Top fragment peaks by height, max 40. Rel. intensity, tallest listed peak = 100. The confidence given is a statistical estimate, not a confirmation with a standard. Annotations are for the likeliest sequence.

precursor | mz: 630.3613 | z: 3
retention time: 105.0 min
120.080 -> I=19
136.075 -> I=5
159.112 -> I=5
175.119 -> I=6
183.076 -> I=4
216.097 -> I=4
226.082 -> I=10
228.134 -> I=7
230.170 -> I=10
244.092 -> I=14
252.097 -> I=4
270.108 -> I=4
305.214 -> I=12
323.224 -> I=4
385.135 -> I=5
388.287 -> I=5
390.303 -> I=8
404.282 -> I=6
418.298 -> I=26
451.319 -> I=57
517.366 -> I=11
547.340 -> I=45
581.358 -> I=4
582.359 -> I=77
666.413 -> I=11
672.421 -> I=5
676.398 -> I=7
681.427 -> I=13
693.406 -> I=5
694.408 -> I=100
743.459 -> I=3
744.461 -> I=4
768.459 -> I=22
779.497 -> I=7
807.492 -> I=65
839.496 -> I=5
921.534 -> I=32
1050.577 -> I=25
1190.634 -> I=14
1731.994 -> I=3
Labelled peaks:
- F immonium, 120.080
- internal NE-CO, 216.097
- internal NE-H2O, 226.082
- internal LN, 228.134
- internal NE, 244.092
- cleaved tag, 305.214
- a1, 390.303
- b1, 418.298
- y1, 451.319
- b2, 547.340
- y2, 582.359
- a3, 666.413
- b3-H2O, 676.398
- y3, 681.427
- b3, 694.408
- y4, 768.459
- a4, 779.497
- b4, 807.492
- y5, 839.496
- b5, 921.534
- b6, 1050.577
- b8-H2O, 1190.634
Candidates, best first:
- (+304.21)-IEFLNEASVMK(+304.21) [very strong, 99%]
Monoisotopic mass: 1888.0625 Da
Intensity explained: 86%
Backbone bonds with an ion: 10 of 10
Order taken from the database: none

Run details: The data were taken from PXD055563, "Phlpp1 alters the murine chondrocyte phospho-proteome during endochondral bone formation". The sample derives from Mus musculus. The digestion used trypsin. Tandem mass spectra were obtained on Orbitrap Fusion Lumos.